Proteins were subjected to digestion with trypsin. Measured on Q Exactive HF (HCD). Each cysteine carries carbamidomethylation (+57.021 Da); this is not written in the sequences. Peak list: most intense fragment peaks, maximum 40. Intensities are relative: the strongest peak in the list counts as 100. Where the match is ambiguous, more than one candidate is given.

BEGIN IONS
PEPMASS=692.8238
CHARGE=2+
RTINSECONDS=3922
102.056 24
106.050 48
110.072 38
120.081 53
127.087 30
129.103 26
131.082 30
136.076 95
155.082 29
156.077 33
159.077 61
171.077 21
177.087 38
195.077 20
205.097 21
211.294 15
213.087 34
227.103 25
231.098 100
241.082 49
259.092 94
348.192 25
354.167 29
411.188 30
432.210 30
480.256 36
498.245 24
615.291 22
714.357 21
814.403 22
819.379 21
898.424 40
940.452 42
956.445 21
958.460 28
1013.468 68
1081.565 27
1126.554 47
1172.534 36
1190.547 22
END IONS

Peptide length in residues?
Residue count: 12.

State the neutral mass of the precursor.
With 1.00728 as the proton mass, (m/z − 1.00728) × 2 = 1383.633 Da.

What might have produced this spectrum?
EELGFRPEYSAS (prob. 0.99)

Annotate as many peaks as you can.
[(102.056, "a1"), (106.050, "y1"), (120.081, "imm F"), (136.076, "imm Y"), (159.077, "y2-H2O"), (177.087, "y2"), (205.097, "int. GF"), (227.103, "int. PE"), (231.098, "a2"), (241.082, "b2-H2O"), (259.092, "b2"), (354.167, "b3-H2O"), (411.188, "b4-H2O"), (714.357, "b6-H2O"), (940.452, "b8-H2O"), (956.445, "y8"), (958.460, "b8"), (1013.468, "y9"), (1126.554, "y10"), (1190.547, "b10-H2O")]

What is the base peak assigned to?
m/z 231.098 represents a2, namely the first 2 residues (EE), charge 1+, minus CO.